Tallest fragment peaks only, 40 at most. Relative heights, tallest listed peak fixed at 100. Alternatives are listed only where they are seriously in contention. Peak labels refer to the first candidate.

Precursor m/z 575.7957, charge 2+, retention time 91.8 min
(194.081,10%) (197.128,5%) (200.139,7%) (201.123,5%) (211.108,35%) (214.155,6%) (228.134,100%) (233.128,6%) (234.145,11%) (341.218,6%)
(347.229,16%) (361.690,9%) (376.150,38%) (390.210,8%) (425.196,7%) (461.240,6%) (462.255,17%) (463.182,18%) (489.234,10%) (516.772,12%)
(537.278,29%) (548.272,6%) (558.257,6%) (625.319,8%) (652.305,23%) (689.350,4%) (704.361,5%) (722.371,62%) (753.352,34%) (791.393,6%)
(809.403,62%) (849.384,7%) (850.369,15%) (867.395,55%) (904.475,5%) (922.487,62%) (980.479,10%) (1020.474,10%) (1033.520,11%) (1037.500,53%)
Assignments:
867.395: y7
1037.500: y9
753.352: y6
537.278: y4
652.305: y5
850.369: y7-NH3
1020.474: y9-NH3
980.479: y8
390.210: y3
849.384: y7-H2O
425.196: y7-H2O 2+
Sequence: IGLNTDFTNR (confidence 99%)
Formula: C49H79N15O17
Mass error: -0.9 ppm
Bonds covered: 7 of 9
Observed mass: 1149.577 Da
Order not shown by the fragments: T8-R10
Likely co-fragmented peptide: VQISPYDLSK [z=2] - b2 228.134, y2 234.145, b3 341.218, y3 347.229, y4 462.255, y5 625.319, y6 722.371, y7 809.403, y8 922.487

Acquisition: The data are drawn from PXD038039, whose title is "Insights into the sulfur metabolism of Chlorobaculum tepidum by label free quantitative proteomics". Sample origin: Chlorobaculum tepidum TLS. Experimental condition: material: whole cell lysate; time: 20 hours post incubation. The proteins were cleaved with trypsin. The spectra were recorded with HCD fragmentation.